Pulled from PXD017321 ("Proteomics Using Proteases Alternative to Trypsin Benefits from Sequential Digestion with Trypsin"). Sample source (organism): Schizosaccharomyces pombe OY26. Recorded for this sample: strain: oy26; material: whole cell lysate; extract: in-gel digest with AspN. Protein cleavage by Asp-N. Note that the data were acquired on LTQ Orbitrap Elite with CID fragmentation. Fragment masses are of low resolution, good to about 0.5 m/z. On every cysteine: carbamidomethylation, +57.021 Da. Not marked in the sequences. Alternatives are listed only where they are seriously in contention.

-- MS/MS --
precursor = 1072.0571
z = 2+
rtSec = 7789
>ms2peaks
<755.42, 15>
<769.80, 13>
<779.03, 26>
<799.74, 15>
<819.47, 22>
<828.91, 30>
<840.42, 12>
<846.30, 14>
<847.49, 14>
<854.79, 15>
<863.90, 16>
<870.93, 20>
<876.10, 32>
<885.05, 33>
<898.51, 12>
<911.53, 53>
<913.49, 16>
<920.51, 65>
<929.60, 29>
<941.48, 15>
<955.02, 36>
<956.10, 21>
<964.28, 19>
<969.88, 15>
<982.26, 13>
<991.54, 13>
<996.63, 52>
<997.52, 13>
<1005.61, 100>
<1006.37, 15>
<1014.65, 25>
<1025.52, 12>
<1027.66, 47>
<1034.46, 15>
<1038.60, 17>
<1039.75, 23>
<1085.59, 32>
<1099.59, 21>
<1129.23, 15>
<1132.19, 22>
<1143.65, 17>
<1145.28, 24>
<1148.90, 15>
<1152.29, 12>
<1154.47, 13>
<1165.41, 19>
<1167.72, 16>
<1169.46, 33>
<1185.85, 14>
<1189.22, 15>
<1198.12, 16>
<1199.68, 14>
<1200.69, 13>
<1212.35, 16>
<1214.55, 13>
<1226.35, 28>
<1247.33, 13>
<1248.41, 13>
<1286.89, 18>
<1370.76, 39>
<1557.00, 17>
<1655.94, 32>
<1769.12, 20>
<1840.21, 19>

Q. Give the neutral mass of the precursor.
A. 2142.100 Da, found by subtracting 1.00728 from the m/z and multiplying the difference by 2.

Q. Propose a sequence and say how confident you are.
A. DRMLATLQGVDAVDAVLASTP
Confidence in the match: high, 99%
Competing matches: none in contention

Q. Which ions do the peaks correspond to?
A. 755.42 -> y8-H2O; 885.05 -> b17 2+; 911.53 -> b8-H2O; 920.51 -> b18 2+; 929.60 -> b8; 1005.61 -> y20-H2O 2+ or b20-H2O 2+; 1014.65 -> y20 2+ or b20 2+; 1085.59 -> b10; 1370.76 -> b13; 1655.94 -> b16; 1769.12 -> b17

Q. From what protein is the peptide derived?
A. ATP-dependent 6-phosphofructokinase (pfk1, O42938), residues 489 to 509.

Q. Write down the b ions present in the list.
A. b8, b10, b13, b16, b17 and b18.

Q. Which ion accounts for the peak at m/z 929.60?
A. The peak at m/z 929.60 comes from b8, that is, the first 8 residues (DRMLATLQ), charge 1+.